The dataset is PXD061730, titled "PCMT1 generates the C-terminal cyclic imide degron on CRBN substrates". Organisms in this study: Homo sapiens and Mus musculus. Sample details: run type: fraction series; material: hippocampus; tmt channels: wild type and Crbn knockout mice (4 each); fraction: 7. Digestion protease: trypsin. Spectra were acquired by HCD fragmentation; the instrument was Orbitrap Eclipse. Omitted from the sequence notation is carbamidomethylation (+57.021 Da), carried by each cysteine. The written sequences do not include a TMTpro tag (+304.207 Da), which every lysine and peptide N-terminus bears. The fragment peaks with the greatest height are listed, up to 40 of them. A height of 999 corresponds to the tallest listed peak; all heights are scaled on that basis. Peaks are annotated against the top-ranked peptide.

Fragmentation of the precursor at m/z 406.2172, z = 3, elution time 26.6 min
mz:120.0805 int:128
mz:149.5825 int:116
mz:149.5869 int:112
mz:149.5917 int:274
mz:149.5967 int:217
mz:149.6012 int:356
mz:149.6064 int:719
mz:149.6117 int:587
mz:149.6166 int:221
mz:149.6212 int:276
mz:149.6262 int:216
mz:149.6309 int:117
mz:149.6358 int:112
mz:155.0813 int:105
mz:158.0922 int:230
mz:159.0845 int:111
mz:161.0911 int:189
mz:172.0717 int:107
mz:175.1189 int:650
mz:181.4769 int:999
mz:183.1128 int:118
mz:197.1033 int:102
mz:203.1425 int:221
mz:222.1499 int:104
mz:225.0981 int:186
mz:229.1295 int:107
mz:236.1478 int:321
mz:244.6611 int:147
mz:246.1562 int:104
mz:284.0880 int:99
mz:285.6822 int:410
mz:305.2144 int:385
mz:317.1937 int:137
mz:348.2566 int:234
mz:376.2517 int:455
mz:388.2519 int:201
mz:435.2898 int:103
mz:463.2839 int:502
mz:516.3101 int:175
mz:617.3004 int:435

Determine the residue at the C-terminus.
R, that is, arginine.

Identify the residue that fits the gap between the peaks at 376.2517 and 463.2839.
Difference 87.0322, in line with serine (S) (residue mass 87.0320).

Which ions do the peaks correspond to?
175.1189	y1
246.1562	y2
317.1937	y3
617.3004	y6
376.2517	b1
463.2839	b2
158.0922	y1-17
229.1295	y2-17
348.2566	a1
435.2898	a2
305.2144	tag ion

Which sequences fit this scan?
ASHGNEAAR - almost certain, 99%

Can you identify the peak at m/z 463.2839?
m/z 463.2839 is b2: the first 2 residues (AS), charge 1+.

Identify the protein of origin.
ArfGAP with dual PH domains 1 (Adap1, E9PY16, Mus musculus), residues 74 to 82.

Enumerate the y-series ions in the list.
y1, y2, y3 and y6.

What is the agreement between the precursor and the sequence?
The calculated value is m/z 406.2166, and the resulting error is +1.4 ppm.